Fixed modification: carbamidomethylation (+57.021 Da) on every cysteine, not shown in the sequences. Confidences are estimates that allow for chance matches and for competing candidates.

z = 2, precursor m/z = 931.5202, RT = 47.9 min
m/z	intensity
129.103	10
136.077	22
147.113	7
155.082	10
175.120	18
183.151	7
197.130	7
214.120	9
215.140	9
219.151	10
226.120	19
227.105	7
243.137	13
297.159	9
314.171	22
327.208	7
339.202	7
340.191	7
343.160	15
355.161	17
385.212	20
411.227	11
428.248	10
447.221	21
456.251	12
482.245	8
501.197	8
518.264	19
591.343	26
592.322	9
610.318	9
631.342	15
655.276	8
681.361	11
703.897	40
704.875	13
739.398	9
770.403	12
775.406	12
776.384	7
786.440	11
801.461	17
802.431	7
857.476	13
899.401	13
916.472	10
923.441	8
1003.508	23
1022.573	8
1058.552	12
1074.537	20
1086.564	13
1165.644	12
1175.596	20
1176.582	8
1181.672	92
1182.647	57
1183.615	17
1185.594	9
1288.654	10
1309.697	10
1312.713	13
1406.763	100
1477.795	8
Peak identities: 175.12 is y1 +R, 786.44 is y7, 857.48 is y8 +A, 1181.67 is y12, 591.34 is y12^2+, 1309.70 is y14 +GA, 1406.76 is y15 +P, 703.90 is y15^2+, 1477.80 is y16 +A, 739.40 is y16^2+, 243.14 is b2 +LE, 314.17 is b3 +A, 385.21 is b4 +A, 456.25 is b5 +A, 610.32 is b7 +PG, 681.36 is b8 +A, 1058.55 is b13-18, 215.14 is a2, 428.25 is a5, 155.08 is int PG, 214.12 is int AAA, 226.12 is int APG, 297.16 is int AAPG, 343.16 is int EAAA
Peptide: LEAAAPGAPGGLAGQLEALR (0.99)
Chemical formula: C81H136N24O26; Calculated mass: 1861.0058 Da; Protein's organism: Homo sapiens; Residues the ladder does not order: L1-E2, P9-L12, G14-L19

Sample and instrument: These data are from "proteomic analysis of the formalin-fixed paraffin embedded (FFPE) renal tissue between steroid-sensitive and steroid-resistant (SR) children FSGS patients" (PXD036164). The biological source of the sample is Homo sapiens. The sample: material: kidney biopsy, formalin-fixed paraffin-embedded; clinical group: focal segmental glomerulosclerosis (children). Protease used: trypsin. Mass spectrometer Q Exactive HF, fragmentation HCD.